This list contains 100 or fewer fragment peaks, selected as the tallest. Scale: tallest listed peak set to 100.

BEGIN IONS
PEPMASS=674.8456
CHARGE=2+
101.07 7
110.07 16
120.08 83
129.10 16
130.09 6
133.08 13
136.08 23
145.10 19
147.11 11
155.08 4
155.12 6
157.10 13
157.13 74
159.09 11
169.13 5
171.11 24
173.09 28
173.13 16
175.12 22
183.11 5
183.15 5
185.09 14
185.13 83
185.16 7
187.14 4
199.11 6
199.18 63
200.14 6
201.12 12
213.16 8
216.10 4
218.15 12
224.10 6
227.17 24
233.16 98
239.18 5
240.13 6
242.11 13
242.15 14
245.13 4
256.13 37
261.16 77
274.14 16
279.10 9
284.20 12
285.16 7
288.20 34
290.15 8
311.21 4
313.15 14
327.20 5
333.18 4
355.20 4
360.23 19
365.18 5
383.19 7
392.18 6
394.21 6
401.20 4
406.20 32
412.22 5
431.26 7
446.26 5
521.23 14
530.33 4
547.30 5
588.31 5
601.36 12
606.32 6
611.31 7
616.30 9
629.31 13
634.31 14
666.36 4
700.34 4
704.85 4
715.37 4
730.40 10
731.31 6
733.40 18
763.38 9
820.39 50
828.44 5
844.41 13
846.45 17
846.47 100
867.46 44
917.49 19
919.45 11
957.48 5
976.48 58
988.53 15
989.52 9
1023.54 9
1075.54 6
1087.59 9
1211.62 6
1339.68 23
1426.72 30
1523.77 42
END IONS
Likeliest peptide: TATVGVWIDSGSR
Assignment confidence: almost certain
Mods: none | Error: -1.2 ppm | Share of listed intensity explained: 20% | Bond coverage: 9 of 12 | Protein match: mitochondrial processing peptidase (DASC09_037340, A0AAV5QP10) | Position in protein: 50-62 | Measured neutral mass: 1347.677 Da | Termini: one end was not made by the enzyme | Order taken from the database: T1-A2, S10-S12
Peaks accounted for: a2 145.10; b2-H2O 155.08; imm. W 159.09; b2 173.09; y1 175.12; b3-H2O 256.13; b3 274.14; b4-H2O 355.20; y4 406.20; b5-H2O 412.22; y5 521.23; y6-H2O 616.30; y6 634.31; b7 715.37; y7 820.39; y8 919.45; y9 976.48; y10 1075.54

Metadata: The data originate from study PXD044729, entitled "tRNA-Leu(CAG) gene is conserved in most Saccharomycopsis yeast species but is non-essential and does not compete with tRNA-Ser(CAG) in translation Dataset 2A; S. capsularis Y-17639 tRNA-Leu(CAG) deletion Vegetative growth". Source species: Saccharomycopsis capsularis. Sample details: strain: NRRL Y-17639; genotype: tRNA-Leu(CAG) deletion; material: cells; medium: YPD agar; time: 3 days vegetative growth. Enzymatic digestion was performed using trypsin. Note that the instrument was Q Exactive. Fragments with a clear isotope pattern were recalculated as singly charged ions.